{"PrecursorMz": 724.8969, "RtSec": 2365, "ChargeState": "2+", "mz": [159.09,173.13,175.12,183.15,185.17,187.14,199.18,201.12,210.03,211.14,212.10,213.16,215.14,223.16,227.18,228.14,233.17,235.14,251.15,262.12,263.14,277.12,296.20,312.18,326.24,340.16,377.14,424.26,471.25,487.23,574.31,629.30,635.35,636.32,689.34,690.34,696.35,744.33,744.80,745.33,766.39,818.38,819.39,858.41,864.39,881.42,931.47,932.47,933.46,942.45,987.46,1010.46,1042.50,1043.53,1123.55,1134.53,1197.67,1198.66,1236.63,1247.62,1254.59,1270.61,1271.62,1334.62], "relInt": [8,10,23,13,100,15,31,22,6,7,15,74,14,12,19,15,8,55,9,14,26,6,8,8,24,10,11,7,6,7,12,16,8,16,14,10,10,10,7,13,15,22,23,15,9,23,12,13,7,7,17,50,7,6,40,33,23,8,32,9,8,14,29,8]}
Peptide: VIIIEDMNNFLK
How sure: 99%
Calculated monoisotopic mass: 1447.7745 Da | Precursor mass error: +3.3 ppm | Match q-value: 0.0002 | Measured neutral mass: 1447.779 Da
Interpreted peaks: a2 185.17, b2 213.16, b3 326.24, int. IIED 471.25, y5 635.35, y6 766.39, y7-NH3 864.39, y7 881.42, y8 1010.46, y9 1123.55, y10 1236.63
Apparently also in the isolation window: YVINFDFPNQIEDYVHR (3+), giving y1 175.12, b2 263.14, y2 312.18, y4 574.31, y5 689.34, y6 818.38, y7 931.47

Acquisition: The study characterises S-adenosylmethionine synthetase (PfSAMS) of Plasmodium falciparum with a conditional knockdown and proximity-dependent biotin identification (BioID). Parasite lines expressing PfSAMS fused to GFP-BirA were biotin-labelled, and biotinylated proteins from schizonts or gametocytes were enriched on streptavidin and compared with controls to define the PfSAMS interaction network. Experimental condition: organism: Plasmodium falciparum; strain: NF54; extract: streptavidin pull-down of biotinylated proteins; method: nanoLC-MS/MS Orbitrap Exploris 480 DDA positive mode. Digestion protease: trypsin. Acquired with HCD fragmentation.